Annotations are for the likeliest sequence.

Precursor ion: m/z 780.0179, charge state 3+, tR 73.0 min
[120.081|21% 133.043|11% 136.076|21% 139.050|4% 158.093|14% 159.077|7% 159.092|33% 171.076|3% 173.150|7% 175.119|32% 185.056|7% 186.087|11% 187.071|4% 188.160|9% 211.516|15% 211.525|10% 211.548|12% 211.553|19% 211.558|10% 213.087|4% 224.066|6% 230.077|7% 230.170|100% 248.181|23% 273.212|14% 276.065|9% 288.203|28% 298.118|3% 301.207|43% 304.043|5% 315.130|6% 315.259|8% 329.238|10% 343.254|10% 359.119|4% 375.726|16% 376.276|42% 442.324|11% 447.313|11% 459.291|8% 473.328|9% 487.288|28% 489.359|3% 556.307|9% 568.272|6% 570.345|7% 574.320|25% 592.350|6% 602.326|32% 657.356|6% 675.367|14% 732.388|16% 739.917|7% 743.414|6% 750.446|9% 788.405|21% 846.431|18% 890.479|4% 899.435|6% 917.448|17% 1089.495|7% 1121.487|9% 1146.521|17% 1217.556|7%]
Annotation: 175.119 = y1, 288.203 = y2, 602.326 = y5, 788.405 = y6, 917.448 = y7, 1089.495 = y9, 1146.521 = y10, 1217.556 = y11, 301.207 = b1, 487.288 = b2, 574.320 = b3, 675.367 = b4, 732.388 = b5, 846.431 = b6, 1121.487 = b8, 158.093 = y1-NH3, 899.435 = y7-H2O, 556.307 = b3-H2O, 657.356 = b4-H2O, 273.212 = a1, 459.291 = a2, 159.077 = int. TG, 186.087 = int. GQ, 187.071 = int. DA, 230.077 = int. GGD, 276.065 = int. C[Carbamidomethyl]D, 315.130 = int. GQE, 359.119 = int. GGDE, 133.043 = immonium C(cam), 159.092 = immonium W, 230.170 = whole tag
Ranking: {"[TMT6plex]-AWSTGNC[Carbamidomethyl]DAGGDEWGQEIR": 0.99}
Elemental formula: C95[13C]4H145N28[15N]O35S
Monoisotopic mass: 2337.0283 Da
Intensity explained: 62%
Bonds covered: 14 of 18
Protein: Serine/threonine-protein phosphatase CPPED1 (Cpped1, Q8BFS6)
Residues: 48-66
Neutral mass: 2337.032 Da
Order taken from the database: C7-D8, G11-D12, G15-E17

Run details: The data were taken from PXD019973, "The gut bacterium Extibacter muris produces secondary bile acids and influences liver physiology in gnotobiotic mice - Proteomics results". This one is from Mus musculus. Proteins were subjected to digestion with trypsin. Data acquired on Q Exactive HF.